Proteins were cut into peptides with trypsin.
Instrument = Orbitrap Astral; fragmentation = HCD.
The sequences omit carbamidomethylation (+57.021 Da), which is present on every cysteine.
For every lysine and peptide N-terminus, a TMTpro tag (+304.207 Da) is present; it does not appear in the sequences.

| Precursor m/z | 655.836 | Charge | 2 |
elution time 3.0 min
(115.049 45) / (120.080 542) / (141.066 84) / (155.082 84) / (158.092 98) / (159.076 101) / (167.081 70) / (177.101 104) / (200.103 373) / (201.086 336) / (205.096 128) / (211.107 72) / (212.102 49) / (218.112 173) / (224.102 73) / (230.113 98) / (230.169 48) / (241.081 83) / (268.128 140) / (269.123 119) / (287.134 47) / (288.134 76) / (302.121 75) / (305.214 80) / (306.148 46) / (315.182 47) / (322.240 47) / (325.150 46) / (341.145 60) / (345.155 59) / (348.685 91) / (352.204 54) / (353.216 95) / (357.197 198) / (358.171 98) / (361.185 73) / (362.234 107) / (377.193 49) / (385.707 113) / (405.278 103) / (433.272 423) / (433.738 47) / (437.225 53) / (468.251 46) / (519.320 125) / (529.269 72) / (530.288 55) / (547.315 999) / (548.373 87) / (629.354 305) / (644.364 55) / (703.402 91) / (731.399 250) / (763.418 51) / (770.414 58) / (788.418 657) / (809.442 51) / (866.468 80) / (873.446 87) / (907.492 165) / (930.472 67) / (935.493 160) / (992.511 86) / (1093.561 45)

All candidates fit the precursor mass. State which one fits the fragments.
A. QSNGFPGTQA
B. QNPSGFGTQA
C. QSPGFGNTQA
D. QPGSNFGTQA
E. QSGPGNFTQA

Final answer: B, QNPSGFGTQA. The number of matched b and y ions is 5 for A, 9 for B, 4 for C, 6 for D and 5 for E.

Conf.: 0.99
Annotated peaks:
* 547.32 = b2
* 788.42 = b5
* 120.08 = immonium F
* 433.27 = b1
* 200.10 = y2-H2O
* 201.09 = y2-NH3
* 731.40 = b4
* 218.11 = y2
* 907.49 = a6
* 935.49 = b6
* 205.10 = int GF
* 519.32 = a2
* 269.12 = int GTQ-H2O
* 177.10 = int GF-CO
* 405.28 = a1
* 159.08 = int GT
* 230.11 = int TQ
* 358.17 = y4-H2O
* 703.40 = a4
* 992.51 = b7
* 141.07 = int GT-H2O
* 305.21 = whole tag
* 770.41 = b5-H2O
* 644.36 = b3
* 530.29 = b2-NH3
* 212.10 = int NP
* 287.13 = int GTQ
* 1093.56 = b8